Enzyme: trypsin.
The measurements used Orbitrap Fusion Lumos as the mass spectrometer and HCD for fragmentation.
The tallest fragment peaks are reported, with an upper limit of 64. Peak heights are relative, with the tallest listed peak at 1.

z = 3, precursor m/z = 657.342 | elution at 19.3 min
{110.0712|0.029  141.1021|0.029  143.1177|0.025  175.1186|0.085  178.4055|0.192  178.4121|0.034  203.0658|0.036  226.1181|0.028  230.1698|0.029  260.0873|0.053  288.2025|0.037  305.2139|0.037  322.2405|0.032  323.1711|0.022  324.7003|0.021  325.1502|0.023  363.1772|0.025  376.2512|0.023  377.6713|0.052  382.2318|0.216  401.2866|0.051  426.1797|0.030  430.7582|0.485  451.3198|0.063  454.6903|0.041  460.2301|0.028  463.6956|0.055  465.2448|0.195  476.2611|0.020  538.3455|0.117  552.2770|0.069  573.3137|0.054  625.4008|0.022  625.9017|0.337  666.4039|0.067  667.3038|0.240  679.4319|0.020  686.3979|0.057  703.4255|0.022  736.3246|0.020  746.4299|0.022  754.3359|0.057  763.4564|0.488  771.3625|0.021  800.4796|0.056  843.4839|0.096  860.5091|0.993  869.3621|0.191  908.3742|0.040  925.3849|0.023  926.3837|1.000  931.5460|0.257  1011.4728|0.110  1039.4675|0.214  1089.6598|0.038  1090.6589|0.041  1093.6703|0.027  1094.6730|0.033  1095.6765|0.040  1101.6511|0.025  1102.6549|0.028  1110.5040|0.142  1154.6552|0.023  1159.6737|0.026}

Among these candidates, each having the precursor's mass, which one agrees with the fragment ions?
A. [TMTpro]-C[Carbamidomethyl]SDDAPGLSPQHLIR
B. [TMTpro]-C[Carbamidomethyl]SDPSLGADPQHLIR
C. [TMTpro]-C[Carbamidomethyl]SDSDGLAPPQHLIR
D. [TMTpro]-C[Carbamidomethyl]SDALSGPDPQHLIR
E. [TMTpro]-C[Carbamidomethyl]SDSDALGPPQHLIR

Final answer: C, [TMTpro]-C[Carbamidomethyl]SDSDGLAPPQHLIR. How many b and y ions match? 10 for A, 10 for B, 19 for C, 10 for D and 16 for E.

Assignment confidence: secure
Fragment annotation: H immonium 110.0712; y1 175.1186; SD internal 203.0658; PQ internal 226.1181; SDG internal 260.0873; y2 288.2025; cleaved tag 305.2139; PPQ internal 323.1711; PQH internal 363.1772; y6^2 382.2318; y3 401.2866; y7^2 430.7582; PPQH internal 460.2301; b1 465.2448; PQHL internal 476.2611; y4 538.3455; b2 552.2770; PPQHL internal 573.3137; y5 666.4039; b3 667.3038; PPQHLI internal 686.3979; b4-18 736.3246; y6-17 746.4299; b4 754.3359; y6 763.4564; y7-17 843.4839; y7 860.5091; b5 869.3621; b6-18 908.3742; b6 926.3837; y8 931.5460; a7 1011.4728; b7 1039.4675; y10 1101.6511; y10 isotope 1102.6549; b8 1110.5040